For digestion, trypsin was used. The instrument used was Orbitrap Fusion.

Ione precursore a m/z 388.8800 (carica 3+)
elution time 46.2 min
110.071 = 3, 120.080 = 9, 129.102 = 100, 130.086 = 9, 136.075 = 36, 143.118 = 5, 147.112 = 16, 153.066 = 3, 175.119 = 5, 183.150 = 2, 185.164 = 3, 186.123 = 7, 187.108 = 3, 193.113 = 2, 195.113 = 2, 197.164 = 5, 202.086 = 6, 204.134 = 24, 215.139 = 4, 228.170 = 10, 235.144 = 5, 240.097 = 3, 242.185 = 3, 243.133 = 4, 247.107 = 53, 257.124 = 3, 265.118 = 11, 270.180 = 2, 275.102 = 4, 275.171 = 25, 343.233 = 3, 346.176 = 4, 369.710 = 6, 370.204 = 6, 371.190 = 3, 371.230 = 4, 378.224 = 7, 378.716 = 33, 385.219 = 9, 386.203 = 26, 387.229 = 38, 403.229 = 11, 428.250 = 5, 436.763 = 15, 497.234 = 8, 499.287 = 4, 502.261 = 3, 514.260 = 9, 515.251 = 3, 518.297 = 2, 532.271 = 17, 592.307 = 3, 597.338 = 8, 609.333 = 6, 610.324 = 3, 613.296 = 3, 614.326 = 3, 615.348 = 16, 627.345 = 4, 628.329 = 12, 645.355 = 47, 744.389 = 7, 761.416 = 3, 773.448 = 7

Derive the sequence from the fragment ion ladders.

Given a precursor m/z of 388.8800 and a charge of 3+, the neutral mass equals 1163.618 Da.

Starting from water plus a proton (19.018), the y series reads from the C-terminus:
y1 147.112: +128.094 = K
y2 204.134: +57.022 = G
y3 275.171: +71.037 = A
y4 403.229: +128.058 = Q
y5 532.271: +129.042 = E
y6 645.355: +113.084 = L/I
y7 773.448: +128.093 = K
Gap from the last y ion to MH+: 391.18 = unidentified residues

What the steps support is <gap 391.18>KLEQAGK; they leave the rest open. Each L may be isoleucine.

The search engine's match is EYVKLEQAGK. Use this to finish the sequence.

Gap 391.18 -> EYV (391.174)
Its calculated mass is 1163.619 Da, and the precursor gives 1163.618.

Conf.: 0.99
Fragment ions: 129.102 (y1-H2O) | 130.086 (y1-NH3) | 136.075 (Y immonium) | 147.112 (y1) | 186.123 (y2-H2O) | 187.108 (y2-NH3) | 204.134 (y2) | 215.139 (LE-CO internal) | 228.170 (VK internal) | 242.185 (KL internal) | 243.133 (LE internal) | 257.124 (QAG internal) | 265.118 (a2) | 275.102 (b2-H2O) | 275.171 (y3) | 371.190 (LEQ internal) | 371.230 (KLE internal) | 378.224 (y7-H2O 2+) | 378.716 (y7-NH3 2+) | 385.219 (y4-H2O) | 386.203 (y4-NH3) | 387.229 (y7 2+) | 403.229 (y4) | 428.250 (y8-NH3 2+) | 436.763 (y8 2+) | 499.287 (KLEQ internal) | 502.261 (b4-H2O) | 514.260 (y5-H2O) | 518.297 (y9 2+) | 532.271 (y5) | 615.348 (b5-H2O) | 627.345 (y6-H2O) | 628.329 (y6-NH3) | 645.355 (y6) | 744.389 (b6-H2O) | 773.448 (y7)